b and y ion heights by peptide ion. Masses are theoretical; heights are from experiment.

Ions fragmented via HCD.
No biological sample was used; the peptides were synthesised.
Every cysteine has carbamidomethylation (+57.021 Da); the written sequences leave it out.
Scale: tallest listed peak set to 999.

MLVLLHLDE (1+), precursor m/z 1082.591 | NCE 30
245.132(290) <b2+>
344.200(659) <b3+>
376.171(40) <y3+>
457.284(500) <b4+>
513.230(999) <y4+>
570.368(230) <b5+>
626.314(230) <y5+>
707.427(629) <b6+>
739.398(130) <y6+>
820.511(310) <b7+>
838.467(50) <y7+>
935.538(170) <b8+>

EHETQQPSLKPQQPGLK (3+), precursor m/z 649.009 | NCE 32
147.113(310) <y1+>
260.197(60) <y2+>
267.109(519) <b2+>
317.218(40) <y3+>
384.224(140) <y7++>
396.151(220) <b3+>
414.271(559) <y4+>
448.272(80) <y8++>
469.204(50) <b8++>
497.199(40) <b4+>
542.330(60) <y5+>
596.856(320) <y11++>
625.258(120) <b5+>
670.388(50) <y6+>
724.915(40) <y13++>
753.316(260) <b6+>
766.379(50) <b13++>
767.441(999) <y7+>
775.438(310) <y14++>
839.960(350) <y15++>
895.536(160) <y8+>
937.401(30) <b8+>
1008.620(70) <y9+>
1050.485(30) <b9+>
1095.652(50) <y10+>
1192.705(290) <y11+>

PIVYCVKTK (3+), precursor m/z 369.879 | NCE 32
147.113(200) <y1+>
211.144(779) <b2+>
238.166(10) <y4++>
248.160(569) <y2+>
310.213(490) <b3+>
318.181(80) <y5++>
376.255(639) <y3+>
399.713(260) <y6++>
449.247(60) <y7++>
473.276(120) <b4+>
475.324(470) <y4+>
633.307(30) <b5+>
635.354(909) <y5+>
798.418(999) <y6+>
897.486(180) <y7+>

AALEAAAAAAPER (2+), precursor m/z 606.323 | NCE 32
143.081(180) <b2+>
175.119(160) <y1+>
256.166(360) <b3+>
385.208(300) <b4+>
401.214(410) <y3+>
456.245(210) <b5+>
472.251(500) <y4+>
527.282(210) <b6+>
543.289(669) <y5+>
598.320(140) <b7+>
614.326(859) <y6+>
669.357(90) <b8+>
685.363(999) <y7+>
740.394(30) <b9+>
756.400(889) <y8+>
827.437(799) <y9+>
956.480(390) <y10+>
1069.564(50) <y11+>

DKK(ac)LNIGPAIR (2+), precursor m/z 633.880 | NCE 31
175.119(150) <y1+>
244.129(120) <b2+>
414.235(430) <b3+>
456.293(140) <y4+>
512.319(50) <y9++>
513.314(669) <y5+>
527.319(190) <b4+>
576.367(210) <y10++>
626.398(290) <y6+>
641.362(70) <b5+>
740.441(749) <y7+>
754.446(70) <b6+>
811.467(20) <b7+>
853.525(999) <y8+>
1023.631(619) <y9+>
1092.641(20) <b10+>

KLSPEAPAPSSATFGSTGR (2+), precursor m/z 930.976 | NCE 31
175.119(50) <y1+>
242.186(40) <b2+>
329.218(160) <b3+>
477.242(40) <y5+>
534.259(110) <y11++>
555.314(40) <b5+>
618.304(100) <y13++>
624.310(30) <y6+>
626.351(180) <b6+>
653.823(50) <y14++>
723.404(10) <b7+>
725.358(40) <y7+>
766.871(100) <y16++>
794.441(60) <b8+>
796.395(30) <y8+>
810.387(80) <y17++>
970.459(30) <y10+>
978.525(10) <b10+>
1067.512(410) <y11+>
1138.549(80) <y12+>
1235.601(999) <y13+>
1306.639(230) <y14+>
1435.681(50) <y15+>
1532.734(330) <y16+>
1619.766(90) <y17+>
1732.850(50) <y18+>

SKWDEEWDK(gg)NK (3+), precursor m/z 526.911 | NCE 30
147.113(90) <y1+>
216.134(380) <b2+>
252.150(20) <y3++>
261.156(320) <y2+>
309.664(40) <y4++>
323.645(40) <b5++>
388.167(40) <b6++>
402.214(110) <b3+>
402.704(150) <y5++>
481.206(30) <b7++>
503.294(490) <y3+>
517.241(210) <b4+>
538.720(10) <b8++>
589.260(40) <y8++>
618.321(999) <y4+>
646.283(290) <b5+>
659.789(40) <b9++>
682.299(80) <y9++>
746.347(20) <y10++>
775.326(410) <b6+>
804.400(430) <y5+>
933.442(60) <y6+>
961.405(30) <b7+>
1062.485(40) <y7+>
1076.432(30) <b8+>
1177.512(20) <y8+>

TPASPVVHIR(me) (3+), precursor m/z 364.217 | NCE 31
189.135(240) <y1+>
199.108(80) <b2+>
220.142(290) <y3++>
269.677(120) <y4++>
270.145(20) <b3+>
302.219(300) <y2+>
319.211(70) <y5++>
357.177(60) <b4+>
367.737(999) <y6++>
411.253(270) <y7++>
439.278(839) <y3+>
446.772(50) <y8++>
454.230(10) <b5+>
538.346(929) <y4+>
553.298(20) <b6+>
637.414(370) <y5+>
734.467(400) <y6+>
821.499(120) <y7+>
892.536(80) <y8+>

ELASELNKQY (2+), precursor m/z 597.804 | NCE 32
182.081(919) <y1+>
243.134(999) <b2+>
310.140(220) <y2+>
314.171(180) <b3+>
401.203(190) <b4+>
438.235(549) <y3+>
530.246(70) <b5+>
552.278(390) <y4+>
643.330(240) <b6+>
665.362(420) <y5+>
794.404(190) <y6+>
881.436(430) <y7+>
885.468(80) <b8+>
952.473(460) <y8+>
1013.526(120) <b9+>

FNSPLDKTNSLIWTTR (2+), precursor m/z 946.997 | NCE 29
175.119(180) <y1+>
262.119(240) <b2+>
276.167(60) <y2+>
349.151(160) <b3+>
377.214(180) <y3+>
563.294(370) <y4+>
610.343(60) <y10++>
667.857(130) <y11++>
674.314(70) <b6+>
676.378(170) <y5+>
724.399(60) <y12++>
772.925(999) <y13++>
789.462(60) <y6+>
816.441(480) <y14++>
873.463(170) <y15++>
876.494(150) <y7+>
990.537(260) <y8+>
1017.500(60) <b9+>
1091.584(609) <y9+>
1219.679(390) <y10+>
1330.700(70) <b12+>
1334.706(260) <y11+>
1447.790(110) <y12+>
1544.843(210) <y13+>

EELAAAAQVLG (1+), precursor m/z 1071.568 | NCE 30
189.123(80) <y2+>
259.092(330) <b2+>
288.192(50) <y3+>
372.177(390) <b3+>
416.250(70) <y4+>
443.214(460) <b4+>
487.287(20) <y5+>
514.251(689) <b5+>
585.288(999) <b6+>
656.325(799) <b7+>
784.384(420) <b8+>
883.452(420) <b9+>
996.536(30) <b10+>

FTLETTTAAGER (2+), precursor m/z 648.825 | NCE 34
175.119(370) <y1+>
249.123(390) <b2+>
361.183(200) <y3+>
432.220(210) <y4+>
503.257(280) <y5+>
592.298(30) <b5+>
604.305(390) <y6+>
705.353(480) <y7+>
806.400(999) <y8+>
935.443(769) <y9+>
1048.527(519) <y10+>
1149.575(100) <y11+>